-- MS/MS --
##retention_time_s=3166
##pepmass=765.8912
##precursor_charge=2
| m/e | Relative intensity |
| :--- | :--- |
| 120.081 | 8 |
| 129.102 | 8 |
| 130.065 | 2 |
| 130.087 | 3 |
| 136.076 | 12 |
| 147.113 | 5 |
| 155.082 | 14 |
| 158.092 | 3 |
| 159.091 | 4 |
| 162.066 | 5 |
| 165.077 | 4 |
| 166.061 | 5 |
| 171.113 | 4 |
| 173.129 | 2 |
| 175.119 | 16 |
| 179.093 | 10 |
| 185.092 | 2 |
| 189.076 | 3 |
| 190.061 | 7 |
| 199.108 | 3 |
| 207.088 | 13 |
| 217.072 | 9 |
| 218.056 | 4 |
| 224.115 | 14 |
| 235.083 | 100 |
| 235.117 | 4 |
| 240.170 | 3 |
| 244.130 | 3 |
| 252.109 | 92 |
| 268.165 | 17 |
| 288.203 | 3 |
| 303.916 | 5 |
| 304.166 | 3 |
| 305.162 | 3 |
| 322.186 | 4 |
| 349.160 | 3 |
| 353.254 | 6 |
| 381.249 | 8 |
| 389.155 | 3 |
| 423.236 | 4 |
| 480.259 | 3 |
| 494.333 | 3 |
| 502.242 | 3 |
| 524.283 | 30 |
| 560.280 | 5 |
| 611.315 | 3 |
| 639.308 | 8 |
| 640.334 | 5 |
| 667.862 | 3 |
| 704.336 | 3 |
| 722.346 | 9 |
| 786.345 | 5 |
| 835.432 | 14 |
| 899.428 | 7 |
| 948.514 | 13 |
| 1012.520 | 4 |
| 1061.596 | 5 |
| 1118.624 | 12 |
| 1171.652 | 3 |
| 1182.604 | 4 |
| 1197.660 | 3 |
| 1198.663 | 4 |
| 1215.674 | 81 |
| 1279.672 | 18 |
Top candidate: NHPGLLLM(+15.99)DTTFR (confidence 99%)
Mods: oxidation on M8
Formula: C67H107N19O20S
Calculated monoisotopic mass: 1529.7660 Da
Precursor error: +1.2 ppm
Share of listed intensity explained: 77%
Bonds covered: 10 of 12
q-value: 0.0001
From protein: Pyruvate carboxylase, mitochondrial (PC, P11498)
Protein's organism: Homo sapiens
Neutral mass: 1529.768 Da
Order not shown by the fragments: N1-H2, G4-L5
Peak assignments: {"120.08": "imm(F)", "155.08": "PG internal", "158.09": "y1-NH3", "171.11": "GL internal", "175.12": "y1", "224.12": "a2", "235.08": "b2-NH3", "235.12": "HP internal", "252.11": "b2", "268.17": "PGL internal", "305.16": "y2-NH3", "322.19": "y2", "349.16": "b3", "381.25": "PGLL internal", "389.16": "b4-NH3", "423.24": "y3", "494.33": "PGLLL internal", "502.24": "b5-NH3", "524.28": "y4", "639.31": "y5", "640.33": "y11++", "722.35": "y6-CH4SO", "786.35": "y6", "835.43": "y7-CH4SO", "899.43": "y7", "948.51": "y8-CH4SO", "1012.52": "y8", "1061.60": "y9-CH4SO", "1118.62": "y10-CH4SO", "1182.60": "y10", "1215.67": "y11-CH4SO", "1279.67": "y11"}

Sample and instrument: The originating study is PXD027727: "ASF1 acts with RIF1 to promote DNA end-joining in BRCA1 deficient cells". The sample is from Homo sapiens. Experimental condition: strain: HEK293T; material: cells; genotype: overexpression of SFB-tagged ASF1B; treatment: bait: SFB-ASF1B; extract: tandem affinity purification. The digesting enzyme was trypsin. Precursors were fragmented using HCD; instrument: Q Exactive HF.